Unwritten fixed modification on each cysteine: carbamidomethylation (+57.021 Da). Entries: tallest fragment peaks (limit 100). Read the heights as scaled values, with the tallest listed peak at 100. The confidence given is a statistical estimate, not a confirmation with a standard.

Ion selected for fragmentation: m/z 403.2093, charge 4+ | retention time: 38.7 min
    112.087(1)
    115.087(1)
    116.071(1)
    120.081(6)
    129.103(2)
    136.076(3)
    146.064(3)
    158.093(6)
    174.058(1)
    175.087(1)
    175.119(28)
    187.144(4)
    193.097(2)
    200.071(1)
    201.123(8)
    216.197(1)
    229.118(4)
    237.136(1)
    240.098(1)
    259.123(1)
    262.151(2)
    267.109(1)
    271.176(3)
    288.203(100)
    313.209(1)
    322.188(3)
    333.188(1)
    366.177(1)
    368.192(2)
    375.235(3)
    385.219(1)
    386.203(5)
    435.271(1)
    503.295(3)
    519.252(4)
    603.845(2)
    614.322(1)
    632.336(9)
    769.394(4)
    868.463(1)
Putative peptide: NFTIEHVHIDAASR, probability 0.99
Modifications: none | Molecular formula: C70H108N22O22 | Explained intensity: 29% | Bond coverage: 7 of 13 | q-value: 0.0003 | Precursor neutral mass: 1608.808 Da
Explained peaks: imm R-NH3 at 112.09, imm F at 120.08, y(1)-NH3 at 158.09, y(1) at 175.12, y(2) at 262.15, y(3) at 333.19, EHV internal at 366.18, y(5) at 519.25, y(6)-H2O at 614.32, y(6) at 632.34, y(7) at 769.39, y(8) at 868.46

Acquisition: Biological source: Schistosoma mansoni. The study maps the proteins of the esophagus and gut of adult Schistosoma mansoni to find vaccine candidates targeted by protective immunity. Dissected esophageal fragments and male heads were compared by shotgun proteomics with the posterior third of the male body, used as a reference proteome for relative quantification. Experimental condition: material: esophageal fragment; time: adult, 45 days after mouse infection. The digest was prepared with trypsin.